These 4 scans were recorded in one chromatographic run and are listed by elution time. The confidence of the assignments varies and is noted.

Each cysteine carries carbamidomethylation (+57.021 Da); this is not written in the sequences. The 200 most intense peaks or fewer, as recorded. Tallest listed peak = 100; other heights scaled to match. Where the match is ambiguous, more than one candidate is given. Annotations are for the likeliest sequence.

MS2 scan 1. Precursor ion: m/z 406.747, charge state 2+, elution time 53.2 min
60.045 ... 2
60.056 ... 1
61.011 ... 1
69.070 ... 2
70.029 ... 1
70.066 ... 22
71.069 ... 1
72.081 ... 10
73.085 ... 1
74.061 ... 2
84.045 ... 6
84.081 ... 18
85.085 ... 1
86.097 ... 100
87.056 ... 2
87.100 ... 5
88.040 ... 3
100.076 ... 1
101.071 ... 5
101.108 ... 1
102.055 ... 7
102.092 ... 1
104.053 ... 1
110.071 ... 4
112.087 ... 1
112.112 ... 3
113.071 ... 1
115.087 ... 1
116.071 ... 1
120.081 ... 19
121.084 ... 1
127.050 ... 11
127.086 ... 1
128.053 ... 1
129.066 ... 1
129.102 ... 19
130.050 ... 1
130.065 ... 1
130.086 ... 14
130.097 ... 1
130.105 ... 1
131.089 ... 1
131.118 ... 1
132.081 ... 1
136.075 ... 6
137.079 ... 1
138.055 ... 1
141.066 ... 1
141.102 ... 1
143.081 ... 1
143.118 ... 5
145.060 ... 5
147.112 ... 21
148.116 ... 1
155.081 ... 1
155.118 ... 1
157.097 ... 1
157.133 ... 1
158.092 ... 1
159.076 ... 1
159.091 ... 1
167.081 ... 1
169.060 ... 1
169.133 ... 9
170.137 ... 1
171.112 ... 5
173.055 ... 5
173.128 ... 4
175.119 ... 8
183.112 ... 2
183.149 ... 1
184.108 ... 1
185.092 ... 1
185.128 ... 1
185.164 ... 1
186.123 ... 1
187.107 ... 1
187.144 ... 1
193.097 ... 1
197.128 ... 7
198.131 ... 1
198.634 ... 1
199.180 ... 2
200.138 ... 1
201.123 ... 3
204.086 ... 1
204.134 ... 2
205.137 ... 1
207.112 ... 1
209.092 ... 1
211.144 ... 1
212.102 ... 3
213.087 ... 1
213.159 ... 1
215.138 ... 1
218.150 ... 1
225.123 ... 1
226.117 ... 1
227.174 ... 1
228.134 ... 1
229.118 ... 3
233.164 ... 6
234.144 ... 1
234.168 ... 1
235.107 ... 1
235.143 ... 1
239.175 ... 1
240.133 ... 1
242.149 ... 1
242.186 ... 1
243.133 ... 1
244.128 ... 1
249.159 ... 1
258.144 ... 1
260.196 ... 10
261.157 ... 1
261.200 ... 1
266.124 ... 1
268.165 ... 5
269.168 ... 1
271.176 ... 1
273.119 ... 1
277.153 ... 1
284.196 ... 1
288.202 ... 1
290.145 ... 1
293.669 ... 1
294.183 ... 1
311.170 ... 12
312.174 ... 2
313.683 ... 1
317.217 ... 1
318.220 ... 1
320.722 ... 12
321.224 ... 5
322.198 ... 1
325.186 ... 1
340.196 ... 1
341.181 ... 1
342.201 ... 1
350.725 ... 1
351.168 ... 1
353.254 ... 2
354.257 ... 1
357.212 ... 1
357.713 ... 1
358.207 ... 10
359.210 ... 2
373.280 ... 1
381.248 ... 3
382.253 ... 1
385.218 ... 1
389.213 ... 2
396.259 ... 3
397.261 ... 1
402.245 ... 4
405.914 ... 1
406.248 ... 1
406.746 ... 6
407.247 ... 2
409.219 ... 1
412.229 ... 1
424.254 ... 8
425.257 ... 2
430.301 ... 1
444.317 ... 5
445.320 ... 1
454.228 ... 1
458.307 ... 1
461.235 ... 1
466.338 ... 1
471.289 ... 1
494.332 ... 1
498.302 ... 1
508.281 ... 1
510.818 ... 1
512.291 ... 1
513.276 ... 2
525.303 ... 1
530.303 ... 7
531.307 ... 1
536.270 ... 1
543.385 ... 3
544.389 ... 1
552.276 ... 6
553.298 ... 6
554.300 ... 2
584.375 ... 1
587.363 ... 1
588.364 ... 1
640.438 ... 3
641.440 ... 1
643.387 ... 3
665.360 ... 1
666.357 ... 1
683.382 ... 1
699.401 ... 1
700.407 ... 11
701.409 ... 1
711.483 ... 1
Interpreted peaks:
147.112	y1 +K
260.196	y2 +L
373.280	y3 +I
444.317	y4 +A
543.385	y5 +V
640.438	y6 +P
320.722	y6²⁺
173.055	b2 +GD
553.298	b6
129.102	y1-H2O
130.086	y1-NH3
242.186	y2-H2O
351.168	b4-H2O
145.060	a2
525.303	a6
406.746	precursor²⁺
143.118	VA-CO internal
157.133	AI-CO internal
169.133	PV-CO internal
171.112	VA internal
185.092	DP-CO internal
185.128	AI internal
197.128	PV internal
199.180	IL-CO internal
213.087	DP internal
227.174	IL internal
268.165	PVA internal
284.196	VAI internal
381.248	PVAI internal
494.332	PVAIL internal
70.066	immonium P
72.081	immonium V
84.081	immonium K-NH3
86.097	immonium L/I
88.040	immonium D
101.108	immonium K
71.069	immonium P iso1
73.085	immonium V iso1
85.085	immonium K-NH3 iso1
87.100	immonium L/I iso1
131.089	y1-NH3 iso1
148.116	y1 iso1
170.137	PV-CO internal iso1
198.131	PV internal iso1
261.200	y2 iso1
269.168	PVA internal iso1
321.224	y6²⁺ iso1
382.253	PVAI internal iso1
407.247	precursor²⁺ iso1
445.320	y4 iso1
544.389	y5 iso1
554.300	b6 iso1
641.440	y6 iso1
Likeliest peptide: GDPVAILK, probability 90%

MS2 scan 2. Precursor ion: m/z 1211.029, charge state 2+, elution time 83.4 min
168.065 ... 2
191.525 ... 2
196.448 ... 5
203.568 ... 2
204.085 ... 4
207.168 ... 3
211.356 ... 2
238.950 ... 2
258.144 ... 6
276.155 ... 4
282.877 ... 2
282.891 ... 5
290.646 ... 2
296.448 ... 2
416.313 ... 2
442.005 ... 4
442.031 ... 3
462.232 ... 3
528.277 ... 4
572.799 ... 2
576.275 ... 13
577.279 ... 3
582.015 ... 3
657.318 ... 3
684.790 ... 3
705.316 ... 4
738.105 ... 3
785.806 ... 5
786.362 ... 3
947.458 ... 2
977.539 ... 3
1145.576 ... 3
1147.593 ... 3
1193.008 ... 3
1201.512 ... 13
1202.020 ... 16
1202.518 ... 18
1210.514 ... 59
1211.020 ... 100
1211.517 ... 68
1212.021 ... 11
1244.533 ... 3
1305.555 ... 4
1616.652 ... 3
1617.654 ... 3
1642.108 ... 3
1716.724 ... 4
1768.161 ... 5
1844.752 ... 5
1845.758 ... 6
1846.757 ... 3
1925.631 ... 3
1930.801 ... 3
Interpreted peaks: nothing assigned
Likeliest peptide: no peptide assigned

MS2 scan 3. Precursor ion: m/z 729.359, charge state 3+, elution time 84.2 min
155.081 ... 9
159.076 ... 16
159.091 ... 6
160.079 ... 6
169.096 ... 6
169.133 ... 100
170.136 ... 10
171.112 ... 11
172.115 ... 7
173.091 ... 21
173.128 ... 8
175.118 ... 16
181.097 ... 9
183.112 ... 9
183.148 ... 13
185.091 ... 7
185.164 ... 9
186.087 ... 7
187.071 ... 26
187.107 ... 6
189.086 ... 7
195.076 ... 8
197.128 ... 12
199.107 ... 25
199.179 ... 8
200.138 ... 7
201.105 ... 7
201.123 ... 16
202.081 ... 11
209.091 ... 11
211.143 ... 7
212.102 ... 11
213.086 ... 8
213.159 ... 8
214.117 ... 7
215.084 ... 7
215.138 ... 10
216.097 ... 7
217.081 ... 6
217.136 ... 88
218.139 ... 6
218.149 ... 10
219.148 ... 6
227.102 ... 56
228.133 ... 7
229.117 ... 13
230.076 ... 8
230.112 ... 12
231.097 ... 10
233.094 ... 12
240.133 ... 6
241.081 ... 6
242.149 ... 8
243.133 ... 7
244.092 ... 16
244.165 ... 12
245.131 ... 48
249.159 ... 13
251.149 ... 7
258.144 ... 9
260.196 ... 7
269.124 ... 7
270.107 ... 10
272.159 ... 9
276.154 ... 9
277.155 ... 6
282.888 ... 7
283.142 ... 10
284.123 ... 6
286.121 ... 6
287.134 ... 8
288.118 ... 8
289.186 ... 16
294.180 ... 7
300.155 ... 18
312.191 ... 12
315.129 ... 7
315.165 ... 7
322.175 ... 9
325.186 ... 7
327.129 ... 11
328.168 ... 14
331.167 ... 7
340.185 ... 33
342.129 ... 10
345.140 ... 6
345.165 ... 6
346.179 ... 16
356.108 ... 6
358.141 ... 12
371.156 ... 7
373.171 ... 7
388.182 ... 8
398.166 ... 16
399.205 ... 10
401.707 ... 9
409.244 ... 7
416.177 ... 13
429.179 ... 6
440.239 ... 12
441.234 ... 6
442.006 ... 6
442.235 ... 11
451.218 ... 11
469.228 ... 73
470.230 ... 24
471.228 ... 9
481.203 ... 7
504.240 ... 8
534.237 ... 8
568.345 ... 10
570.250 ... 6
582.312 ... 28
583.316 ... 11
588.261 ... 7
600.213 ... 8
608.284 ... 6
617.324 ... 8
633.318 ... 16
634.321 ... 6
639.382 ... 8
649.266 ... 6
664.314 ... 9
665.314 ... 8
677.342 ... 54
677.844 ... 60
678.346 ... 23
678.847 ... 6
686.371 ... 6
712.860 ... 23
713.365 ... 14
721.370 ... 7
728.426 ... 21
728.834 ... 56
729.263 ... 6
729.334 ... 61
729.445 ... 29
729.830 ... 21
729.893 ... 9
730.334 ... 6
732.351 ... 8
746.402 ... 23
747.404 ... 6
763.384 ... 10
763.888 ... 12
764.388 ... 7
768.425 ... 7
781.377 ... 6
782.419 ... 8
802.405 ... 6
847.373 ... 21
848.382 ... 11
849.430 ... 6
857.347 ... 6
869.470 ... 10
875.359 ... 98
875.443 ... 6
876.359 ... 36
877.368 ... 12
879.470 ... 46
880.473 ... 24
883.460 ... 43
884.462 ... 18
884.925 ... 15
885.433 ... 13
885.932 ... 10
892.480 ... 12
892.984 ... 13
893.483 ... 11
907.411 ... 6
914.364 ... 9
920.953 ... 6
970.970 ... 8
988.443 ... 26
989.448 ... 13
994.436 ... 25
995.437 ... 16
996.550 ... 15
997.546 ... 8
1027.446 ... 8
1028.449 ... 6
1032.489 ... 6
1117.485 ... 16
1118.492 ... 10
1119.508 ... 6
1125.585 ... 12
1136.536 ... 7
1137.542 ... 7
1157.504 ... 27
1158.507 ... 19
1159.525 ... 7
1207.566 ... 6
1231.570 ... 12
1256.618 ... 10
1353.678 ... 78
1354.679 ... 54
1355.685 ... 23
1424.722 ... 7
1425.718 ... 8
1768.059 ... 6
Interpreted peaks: nothing assigned
Likeliest peptide: no peptide assigned

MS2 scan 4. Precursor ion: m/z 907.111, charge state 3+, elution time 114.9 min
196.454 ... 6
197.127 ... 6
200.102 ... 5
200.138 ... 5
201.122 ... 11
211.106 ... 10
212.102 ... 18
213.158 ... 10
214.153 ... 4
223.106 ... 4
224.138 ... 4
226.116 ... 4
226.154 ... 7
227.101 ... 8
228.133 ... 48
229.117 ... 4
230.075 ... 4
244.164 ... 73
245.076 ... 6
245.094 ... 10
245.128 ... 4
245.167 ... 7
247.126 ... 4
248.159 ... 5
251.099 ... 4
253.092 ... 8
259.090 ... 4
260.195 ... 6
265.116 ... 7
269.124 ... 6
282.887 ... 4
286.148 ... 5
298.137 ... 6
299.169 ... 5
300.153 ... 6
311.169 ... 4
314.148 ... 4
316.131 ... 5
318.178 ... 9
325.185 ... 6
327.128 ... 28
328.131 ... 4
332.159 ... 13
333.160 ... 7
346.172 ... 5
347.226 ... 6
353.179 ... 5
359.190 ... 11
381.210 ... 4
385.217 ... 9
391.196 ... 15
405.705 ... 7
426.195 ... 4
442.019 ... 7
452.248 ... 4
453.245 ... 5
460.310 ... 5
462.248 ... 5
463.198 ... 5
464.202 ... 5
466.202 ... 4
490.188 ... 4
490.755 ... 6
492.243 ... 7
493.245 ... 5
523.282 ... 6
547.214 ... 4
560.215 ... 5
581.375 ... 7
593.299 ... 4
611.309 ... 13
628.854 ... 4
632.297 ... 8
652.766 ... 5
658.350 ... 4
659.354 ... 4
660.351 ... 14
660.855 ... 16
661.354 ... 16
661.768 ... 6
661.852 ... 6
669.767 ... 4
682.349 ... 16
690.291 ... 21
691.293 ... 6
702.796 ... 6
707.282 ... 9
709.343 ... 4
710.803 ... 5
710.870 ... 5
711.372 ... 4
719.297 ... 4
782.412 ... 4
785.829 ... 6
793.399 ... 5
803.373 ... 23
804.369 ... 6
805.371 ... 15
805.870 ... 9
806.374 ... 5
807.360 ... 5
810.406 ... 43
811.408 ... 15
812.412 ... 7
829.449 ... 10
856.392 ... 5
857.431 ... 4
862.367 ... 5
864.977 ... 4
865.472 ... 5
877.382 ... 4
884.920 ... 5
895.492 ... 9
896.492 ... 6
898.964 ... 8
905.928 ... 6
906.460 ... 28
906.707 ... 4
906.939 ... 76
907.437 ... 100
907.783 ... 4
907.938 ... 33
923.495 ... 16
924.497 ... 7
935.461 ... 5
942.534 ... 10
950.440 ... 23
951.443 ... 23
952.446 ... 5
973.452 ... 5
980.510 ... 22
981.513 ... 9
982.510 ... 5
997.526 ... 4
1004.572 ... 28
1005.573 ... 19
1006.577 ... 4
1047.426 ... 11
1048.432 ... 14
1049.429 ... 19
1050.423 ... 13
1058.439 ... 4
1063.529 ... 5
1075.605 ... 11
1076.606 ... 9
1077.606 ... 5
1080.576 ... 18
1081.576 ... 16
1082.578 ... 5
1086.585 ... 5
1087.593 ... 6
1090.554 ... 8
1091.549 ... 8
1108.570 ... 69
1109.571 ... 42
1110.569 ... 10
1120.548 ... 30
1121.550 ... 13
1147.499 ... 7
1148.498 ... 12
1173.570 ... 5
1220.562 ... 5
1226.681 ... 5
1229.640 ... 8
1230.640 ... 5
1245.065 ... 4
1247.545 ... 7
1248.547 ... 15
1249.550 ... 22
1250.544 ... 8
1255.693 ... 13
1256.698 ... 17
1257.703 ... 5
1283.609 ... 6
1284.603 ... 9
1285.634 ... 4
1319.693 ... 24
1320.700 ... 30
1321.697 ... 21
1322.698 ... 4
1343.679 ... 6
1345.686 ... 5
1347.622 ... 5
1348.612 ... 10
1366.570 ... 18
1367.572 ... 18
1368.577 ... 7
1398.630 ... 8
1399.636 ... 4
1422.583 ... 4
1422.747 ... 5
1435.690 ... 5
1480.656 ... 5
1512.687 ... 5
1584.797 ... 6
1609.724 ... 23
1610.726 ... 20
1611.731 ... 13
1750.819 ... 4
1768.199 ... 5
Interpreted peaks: nothing assigned
Likeliest peptide: unidentified

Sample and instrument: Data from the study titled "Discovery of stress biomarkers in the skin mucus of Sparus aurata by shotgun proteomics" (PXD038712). organism=Sparus aurata. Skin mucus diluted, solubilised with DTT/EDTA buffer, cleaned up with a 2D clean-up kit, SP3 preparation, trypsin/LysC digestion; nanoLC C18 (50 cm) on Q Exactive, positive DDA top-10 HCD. The sample: material: skin mucus; treatment: hypoxia. The protease here was trypsin. The peptides were measured on Q Exactive.